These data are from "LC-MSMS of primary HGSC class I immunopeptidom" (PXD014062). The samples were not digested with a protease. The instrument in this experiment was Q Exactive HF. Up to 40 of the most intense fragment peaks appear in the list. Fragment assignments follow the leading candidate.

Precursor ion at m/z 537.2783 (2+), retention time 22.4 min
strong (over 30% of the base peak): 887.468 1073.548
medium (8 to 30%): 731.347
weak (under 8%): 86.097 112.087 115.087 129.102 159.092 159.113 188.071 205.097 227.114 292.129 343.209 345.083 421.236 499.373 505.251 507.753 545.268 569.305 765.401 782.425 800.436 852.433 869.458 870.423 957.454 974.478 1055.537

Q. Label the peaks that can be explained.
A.
205.097,y1 +W
292.129,y2 +S
505.251,y4 +GR
731.347,y6 +PE
974.478,y8 +SR
343.209,b3 +VSR
569.305,b5 +PE
782.425,b7 +GR
869.458,b8 +S
870.423,y7-NH3
957.454,y8-NH3
765.401,b7-NH3
852.433,b8-NH3
159.113,a2
1073.548,p
112.087,immonium R-NH3
159.092,immonium W

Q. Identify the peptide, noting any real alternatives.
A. VSRPEGRSW [99%]

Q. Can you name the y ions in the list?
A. y1, y2, y4, y6 and y8.

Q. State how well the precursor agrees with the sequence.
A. Theoretical m/z 537.2780; mass error +0.6 ppm.

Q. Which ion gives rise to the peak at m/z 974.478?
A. The ion y8 gives the peak at m/z 974.478; it corresponds to the last 8 residues (SRPEGRSW), charge 1+.

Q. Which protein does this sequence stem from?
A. PDZ and LIM domain protein 4 (PDLIM4, P50479), residues 80 to 88.